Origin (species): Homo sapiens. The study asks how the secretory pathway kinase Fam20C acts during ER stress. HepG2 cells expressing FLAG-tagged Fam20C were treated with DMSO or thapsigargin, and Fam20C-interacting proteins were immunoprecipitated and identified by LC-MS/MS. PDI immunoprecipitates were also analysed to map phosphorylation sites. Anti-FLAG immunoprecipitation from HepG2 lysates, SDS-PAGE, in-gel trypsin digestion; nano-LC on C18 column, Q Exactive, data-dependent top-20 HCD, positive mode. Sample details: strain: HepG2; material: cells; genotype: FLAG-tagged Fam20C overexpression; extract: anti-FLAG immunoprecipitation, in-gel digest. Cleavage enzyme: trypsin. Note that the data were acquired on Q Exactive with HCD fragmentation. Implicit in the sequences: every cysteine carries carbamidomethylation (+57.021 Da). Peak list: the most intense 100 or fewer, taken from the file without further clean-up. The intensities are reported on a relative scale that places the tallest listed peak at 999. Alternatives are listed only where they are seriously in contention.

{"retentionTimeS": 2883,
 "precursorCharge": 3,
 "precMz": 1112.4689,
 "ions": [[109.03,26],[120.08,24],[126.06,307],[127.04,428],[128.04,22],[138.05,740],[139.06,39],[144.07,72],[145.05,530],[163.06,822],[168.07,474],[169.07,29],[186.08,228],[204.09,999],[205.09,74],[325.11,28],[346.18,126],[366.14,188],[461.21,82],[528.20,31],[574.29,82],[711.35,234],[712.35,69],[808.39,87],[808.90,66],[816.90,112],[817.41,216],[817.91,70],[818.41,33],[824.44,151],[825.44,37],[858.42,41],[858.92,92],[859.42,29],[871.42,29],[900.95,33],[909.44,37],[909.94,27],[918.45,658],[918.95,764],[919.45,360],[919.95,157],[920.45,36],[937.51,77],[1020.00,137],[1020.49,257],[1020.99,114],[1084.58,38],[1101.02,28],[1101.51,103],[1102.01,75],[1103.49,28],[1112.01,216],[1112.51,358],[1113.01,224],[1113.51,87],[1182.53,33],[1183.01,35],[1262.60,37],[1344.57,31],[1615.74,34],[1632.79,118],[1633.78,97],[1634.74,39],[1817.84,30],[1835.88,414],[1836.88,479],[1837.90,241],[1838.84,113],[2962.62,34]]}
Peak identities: y3+ (346.18), y4+ (461.21), y5+ (574.29), y6+ (711.35), y7+ (824.44), y8+ (937.51), y9+ (1084.58), HexNAc fragment oxonium (138.05), HexNAc fragment oxonium (144.07), HexNAc-2H2O oxonium (168.07), HexNAc-H2O oxonium (186.08), HexNAc oxonium (204.09), HexHexNAc oxonium (366.14), Hex2HexNAc oxonium (528.20), Y0++ (816.90), Y1++ (918.45), Y2++ (1020.00), Y3++ (1101.02), Y0+ (1632.79), Y1+ (1835.88), Imm-F (120.08), HexNAc fragment oxonium iso1 (139.06), HexNAc-2H2O oxonium iso1 (169.07), HexNAc oxonium iso1 (205.09), y6+ iso1 (712.35), Y0++ iso1 (817.41), Y0++ iso2 (817.91), Y0++ iso3 (818.41), y7+ iso1 (825.44), Y1++ iso1 (918.95), Y1++ iso2 (919.45), Y1++ iso3 (919.95), Y1+ iso1 (1836.88)
Potential peptides:
  FGN[+1702.5813]ETFIIHLDNGR [90%]
Modifications: an N-glycan of composition HexNAc2Hex8 on N3 | Calculated monoisotopic mass: 3334.3869 Da | Bonds covered: 7 of 13 | Source protein: Extracellular serine/threonine protein kinase FAM20C (FAM20C, Q8IXL6) | Protein positions: 468-481 | Organism: Homo sapiens | Stretches of unproven order: F1-T5, N12-R14